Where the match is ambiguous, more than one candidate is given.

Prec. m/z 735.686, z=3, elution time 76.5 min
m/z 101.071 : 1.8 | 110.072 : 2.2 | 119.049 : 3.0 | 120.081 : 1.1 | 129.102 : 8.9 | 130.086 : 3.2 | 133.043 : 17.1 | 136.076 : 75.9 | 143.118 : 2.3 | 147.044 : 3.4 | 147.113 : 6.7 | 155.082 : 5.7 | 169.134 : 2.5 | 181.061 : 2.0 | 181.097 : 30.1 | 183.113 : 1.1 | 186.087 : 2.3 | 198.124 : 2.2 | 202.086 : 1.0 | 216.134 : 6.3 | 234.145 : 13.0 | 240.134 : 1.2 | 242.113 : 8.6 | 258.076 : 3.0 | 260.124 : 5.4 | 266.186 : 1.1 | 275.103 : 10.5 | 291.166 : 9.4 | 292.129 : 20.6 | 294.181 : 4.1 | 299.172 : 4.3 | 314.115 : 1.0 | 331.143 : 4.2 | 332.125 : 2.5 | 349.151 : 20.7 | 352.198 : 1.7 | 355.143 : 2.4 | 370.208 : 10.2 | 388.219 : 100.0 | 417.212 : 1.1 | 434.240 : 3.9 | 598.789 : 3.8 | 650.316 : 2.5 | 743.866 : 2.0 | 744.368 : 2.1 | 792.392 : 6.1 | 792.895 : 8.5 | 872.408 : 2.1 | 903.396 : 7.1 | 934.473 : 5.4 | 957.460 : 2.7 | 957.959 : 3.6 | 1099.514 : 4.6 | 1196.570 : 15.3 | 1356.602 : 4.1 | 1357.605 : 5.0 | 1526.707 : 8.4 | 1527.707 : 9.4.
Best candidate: YQGLC(+57.02)PPVPRSQGDFDPGSK
ID confidence: 99%
Other candidates: n/a
Chemical formula: C96H145N27O31S
Calculated monoisotopic mass: 2204.0321 Da
Share of listed intensity explained: 74%
Bonds covered: 10 of 19
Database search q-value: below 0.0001
From protein: Angiotensin-converting enzyme (Ace, P09470)
Taxon: Mus musculus
Measured neutral mass: 2204.036 Da
Order not fixed by the main ion series: Y1-Q2, P7-D14, F15-D16
What each peak is: 101.071: imm Q, 120.081: imm F, 129.102: y1-H2O, 130.086: y1-NH3, 133.043: imm C(cam), 136.076: imm Y, 147.113: y1, 155.082: internal-PG, 186.087: internal-QG, 216.134: y2-H2O, 234.145: y2, 242.113: internal-PGS, 275.103: b2-NH3, 291.166: y3, 292.129: b2, 294.181: internal-PPV, 299.172: internal-QGL, 331.143: b3-H2O, 332.125: b3-NH3, 349.151: b3, 355.143: internal-C(+57.02)PP, 370.208: y4-H2O, 388.219: y4, 650.316: y6, 743.866: y14^2, 744.368: y14^2 isotope, 792.392: y15^2, 792.895: y15^2 isotope, 872.408: y16^2, 957.460: y18^2, 957.959: y18^2 isotope

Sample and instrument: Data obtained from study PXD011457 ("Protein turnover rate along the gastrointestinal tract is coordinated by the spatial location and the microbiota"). The sample under study is from Mus musculus. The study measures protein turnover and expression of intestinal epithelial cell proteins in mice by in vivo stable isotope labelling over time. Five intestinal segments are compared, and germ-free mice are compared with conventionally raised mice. Recorded for this sample: fraction: SAX fraction pH 11. Digestion protease: trypsin. How were the ions fragmented? By HCD.